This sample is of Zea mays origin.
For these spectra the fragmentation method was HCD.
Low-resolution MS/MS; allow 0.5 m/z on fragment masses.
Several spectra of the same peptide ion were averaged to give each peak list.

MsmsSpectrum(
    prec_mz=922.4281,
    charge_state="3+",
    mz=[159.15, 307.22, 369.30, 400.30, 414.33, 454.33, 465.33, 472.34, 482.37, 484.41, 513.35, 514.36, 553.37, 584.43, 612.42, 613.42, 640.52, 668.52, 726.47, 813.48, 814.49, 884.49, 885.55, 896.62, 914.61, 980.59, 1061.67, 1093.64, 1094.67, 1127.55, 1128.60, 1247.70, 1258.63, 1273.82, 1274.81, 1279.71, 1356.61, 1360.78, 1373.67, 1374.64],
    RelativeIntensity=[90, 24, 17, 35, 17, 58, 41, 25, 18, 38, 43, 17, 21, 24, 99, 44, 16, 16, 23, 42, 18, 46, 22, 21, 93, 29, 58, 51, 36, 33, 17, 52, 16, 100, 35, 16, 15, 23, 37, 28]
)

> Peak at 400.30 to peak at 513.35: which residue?
The match is leucine or isoleucine (L/I): gap 113.05, residue mass 113.08.

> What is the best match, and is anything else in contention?
1. FHDLVPVDGLWIDMNEASNFC[+57.0215]TGK [99%]

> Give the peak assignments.
imm(W) at 159.15, b3+ at 400.30, y4+ at 465.33, b4+ at 513.35, b4+ M+1 at 514.36, a5+ at 584.43, y5+ or b5+ at 612.42, b11++ at 640.52, y6+ at 726.47, y7+ at 813.48, y7+ M+1 at 814.49, y8+ at 884.49, y8+ M+1 at 885.55, b9+ at 980.59, b10+ at 1093.64, b10+ M+1 at 1094.67, y10+ at 1127.55, y10+ M+1 at 1128.60, y11+ at 1258.63, b11+ at 1279.71, y12-NH3+ at 1356.61, y12+ at 1373.67, y12+ M+1 at 1374.64